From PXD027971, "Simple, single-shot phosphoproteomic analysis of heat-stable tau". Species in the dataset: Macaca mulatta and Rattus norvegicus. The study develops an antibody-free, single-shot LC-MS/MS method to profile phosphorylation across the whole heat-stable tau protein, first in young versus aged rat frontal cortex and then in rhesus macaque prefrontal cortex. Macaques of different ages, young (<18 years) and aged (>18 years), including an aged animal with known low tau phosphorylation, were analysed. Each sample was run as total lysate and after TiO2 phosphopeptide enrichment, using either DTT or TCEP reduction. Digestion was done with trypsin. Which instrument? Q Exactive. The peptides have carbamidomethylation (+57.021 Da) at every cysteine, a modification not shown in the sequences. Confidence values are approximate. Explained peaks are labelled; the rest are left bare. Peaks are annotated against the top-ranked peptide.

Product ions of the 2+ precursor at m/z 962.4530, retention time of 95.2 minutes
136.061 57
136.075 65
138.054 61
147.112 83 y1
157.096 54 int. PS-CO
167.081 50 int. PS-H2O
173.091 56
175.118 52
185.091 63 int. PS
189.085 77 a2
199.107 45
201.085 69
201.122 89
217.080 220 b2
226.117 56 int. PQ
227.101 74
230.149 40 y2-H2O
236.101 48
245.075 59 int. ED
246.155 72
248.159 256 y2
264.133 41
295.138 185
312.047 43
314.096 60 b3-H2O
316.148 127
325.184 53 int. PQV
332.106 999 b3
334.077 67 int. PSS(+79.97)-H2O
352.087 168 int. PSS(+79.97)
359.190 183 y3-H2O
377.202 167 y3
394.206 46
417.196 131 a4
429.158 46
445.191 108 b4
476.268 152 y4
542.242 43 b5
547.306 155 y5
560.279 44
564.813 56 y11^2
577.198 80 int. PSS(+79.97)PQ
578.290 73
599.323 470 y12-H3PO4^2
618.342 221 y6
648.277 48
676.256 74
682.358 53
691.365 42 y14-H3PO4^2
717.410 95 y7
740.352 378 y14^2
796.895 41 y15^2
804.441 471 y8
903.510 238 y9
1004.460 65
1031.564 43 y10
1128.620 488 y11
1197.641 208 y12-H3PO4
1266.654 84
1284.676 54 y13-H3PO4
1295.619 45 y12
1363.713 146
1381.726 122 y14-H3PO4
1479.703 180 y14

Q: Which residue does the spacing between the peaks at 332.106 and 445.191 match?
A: Gap: 113.085 | Match: leucine or isoleucine (L/I) | Residue mass: 113.084

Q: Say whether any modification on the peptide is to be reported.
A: The answer is yes: phosphorylation on S7.

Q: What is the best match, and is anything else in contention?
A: SEDLPSS(+79.97)PQVSVAAVETK
P(correct): 99%
Next best: none

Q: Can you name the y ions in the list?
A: y1, y2, y3, y4, y5, y6, y7, y8, y9, y10, y11, y12, y14 and y15.

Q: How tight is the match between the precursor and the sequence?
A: +2.1 ppm, based on a calculated m/z of 962.4510.